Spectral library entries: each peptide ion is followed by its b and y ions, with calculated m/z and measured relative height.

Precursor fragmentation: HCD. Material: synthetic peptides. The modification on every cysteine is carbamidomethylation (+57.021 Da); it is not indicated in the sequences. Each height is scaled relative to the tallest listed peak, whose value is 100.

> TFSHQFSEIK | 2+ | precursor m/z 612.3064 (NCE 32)
pic 147.113 / 97 <y1>; pic 249.123 / 45 <b2>; pic 260.197 / 94 <y2>; pic 336.155 / 8 <b3>; pic 389.239 / 6 <y3>; pic 418.190 / 2 <b7^2>;
pic 444.732 / 63 <y7^2>; pic 473.214 / 20 <b4>; pic 476.271 / 20 <y4>; pic 482.712 / 3 <b8^2>; pic 488.248 / 100 <y8^2>; pic 561.783 / 28 <y9^2>;
pic 601.273 / 38 <b5>; pic 623.340 / 49 <y5>; pic 748.341 / 23 <b6>; pic 751.398 / 58 <y6>; pic 835.373 / 15 <b7>; pic 888.457 / 37 <y7>;
pic 964.416 / 54 <b8>; pic 975.489 / 96 <y8>; pic 1077.500 / 13 <b9>; pic 1122.558 / 4 <y9>

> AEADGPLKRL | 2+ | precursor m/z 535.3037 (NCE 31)
pic 132.102 / 2 <y1>; pic 201.087 / 82 <b2>; pic 272.124 / 13 <b3>; pic 288.203 / 11 <y2>; pic 313.721 / 7 <y5^2>; pic 342.232 / 61 <y6^2>;
pic 387.151 / 10 <b4>; pic 399.745 / 20 <y7^2>; pic 416.298 / 10 <y3>; pic 435.264 / 73 <y8^2>; pic 469.756 / 7 <b9^2>; pic 499.785 / 30 <y9^2>;
pic 529.382 / 5 <y4>; pic 626.435 / 28 <y5>; pic 683.456 / 100 <y6>; pic 798.483 / 50 <y7>; pic 869.520 / 80 <y8>; pic 998.563 / 4 <y9>

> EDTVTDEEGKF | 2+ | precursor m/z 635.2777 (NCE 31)
pic 166.086 / 10 <y1>; pic 245.077 / 26 <b2>; pic 294.181 / 24 <y2>; pic 346.124 / 26 <b3>; pic 351.203 / 19 <y3>; pic 445.193 / 3 <b4>;
pic 462.719 / 2 <y8^2>; pic 480.245 / 11 <y4>; pic 546.241 / 2 <b5>; pic 609.288 / 15 <y5>; pic 724.315 / 26 <y6>; pic 825.362 / 100 <y7>;
pic 924.431 / 21 <y8>; pic 1025.479 / 18 <y9>; pic 1140.505 / 4 <y10>

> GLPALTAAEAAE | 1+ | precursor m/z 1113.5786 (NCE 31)
pic 148.060 / 7 <y1>; pic 171.113 / 2 <b2>; pic 219.098 / 8 <y2>; pic 268.166 / 34 <b3>; pic 290.135 / 8 <y3>; pic 339.203 / 100 <b4>;
pic 419.177 / 4 <y4>; pic 452.287 / 67 <b5>; pic 490.214 / 5 <y5>; pic 553.334 / 51 <b6>; pic 561.251 / 4 <y6>; pic 624.372 / 48 <b7>;
pic 662.299 / 7 <y7>; pic 695.409 / 56 <b8>; pic 775.383 / 4 <y8>; pic 824.451 / 47 <b9>; pic 895.488 / 32 <b10>; pic 943.473 / 26 <y10>;
pic 966.525 / 9 <b11>

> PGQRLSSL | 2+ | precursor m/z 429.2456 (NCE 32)
pic 132.102 / 24 <y1>; pic 155.081 / 8 <b2>; pic 219.134 / 15 <y2>; pic 320.182 / 6 <b6^2>; pic 363.698 / 3 <b7^2>; pic 439.241 / 5 <b4>;
pic 552.325 / 6 <b5>; pic 575.351 / 5 <y5>; pic 639.357 / 9 <b6>; pic 703.410 / 17 <y6>; pic 726.389 / 11 <b7>; pic 760.431 / 100 <y7>

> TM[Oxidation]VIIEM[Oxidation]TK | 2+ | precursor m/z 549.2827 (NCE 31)
pic 147.113 / 4 <y1>; pic 248.160 / 5 <y2>; pic 249.090 / 100 <b2>; pic 348.159 / 40 <b3>; pic 395.196 / 13 <y3>; pic 461.243 / 8 <b4>;
pic 498.759 / 4 <y8^2>; pic 524.238 / 23 <y4>; pic 574.327 / 5 <b5>; pic 637.323 / 46 <y5>; pic 703.370 / 1 <b6>; pic 750.407 / 53 <y6>;
pic 849.475 / 65 <y7>; pic 996.510 / 1 <y8>

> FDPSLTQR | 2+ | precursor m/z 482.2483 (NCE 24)
pic 263.103 / 12 <b2>; pic 351.201 / 100 <y6^2>; pic 404.225 / 3 <y3>; pic 408.714 / 3 <y7^2>; pic 517.309 / 4 <y4>; pic 604.341 / 6 <y5>;
pic 701.394 / 30 <y6>; pic 816.421 / 2 <y7>

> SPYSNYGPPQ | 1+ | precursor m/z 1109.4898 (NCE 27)
pic 244.129 / 12 <y2>; pic 341.182 / 100 <y3>; pic 348.155 / 5 <b3>; pic 398.203 / 23 <y4>; pic 435.187 / 2 <b4>; pic 549.230 / 8 <b5>;
pic 561.267 / 8 <y5>; pic 675.310 / 4 <y6>; pic 712.294 / 22 <b6>; pic 762.342 / 4 <y7>; pic 769.315 / 11 <b7>; pic 866.368 / 5 <b8>;
pic 925.405 / 1 <y8>; pic 963.421 / 3 <b9>; pic 1022.458 / 2 <y9>

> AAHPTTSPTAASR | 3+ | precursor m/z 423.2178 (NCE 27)
pic 143.081 / 3 <b2>; pic 175.119 / 8 <y1>; pic 202.616 / 3 <y4^2>; pic 262.151 / 7 <y2>; pic 280.140 / 79 <b3>; pic 301.666 / 82 <y6^2>;
pic 333.188 / 50 <y3>; pic 333.664 / 3 <b7^2>; pic 345.182 / 3 <y7^2>; pic 377.193 / 1 <b4>; pic 382.190 / 3 <b8^2>; pic 404.225 / 100 <y4>;
pic 432.714 / 3 <b9^2>; pic 468.233 / 3 <b10^2>; pic 478.241 / 7 <b5>; pic 505.273 / 73 <y5>; pic 579.289 / 15 <b6>; pic 602.326 / 49 <y6>;
pic 666.321 / 53 <b7>; pic 689.358 / 4 <y7>; pic 864.421 / 3 <b9>

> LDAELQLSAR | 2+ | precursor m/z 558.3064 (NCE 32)
pic 175.119 / 15 <y1>; pic 229.118 / 77 <b2>; pic 246.156 / 10 <y2>; pic 300.155 / 29 <b3>; pic 333.188 / 35 <y3>; pic 344.211 / 4 <y6^2>;
pic 429.198 / 25 <b4>; pic 444.251 / 2 <y8^2>; pic 446.272 / 49 <y4>; pic 542.282 / 5 <b5>; pic 574.331 / 85 <y5>; pic 687.415 / 100 <y6>;
pic 816.457 / 50 <y7>; pic 870.457 / 5 <b8>; pic 887.495 / 87 <y8>; pic 1002.521 / 59 <y9>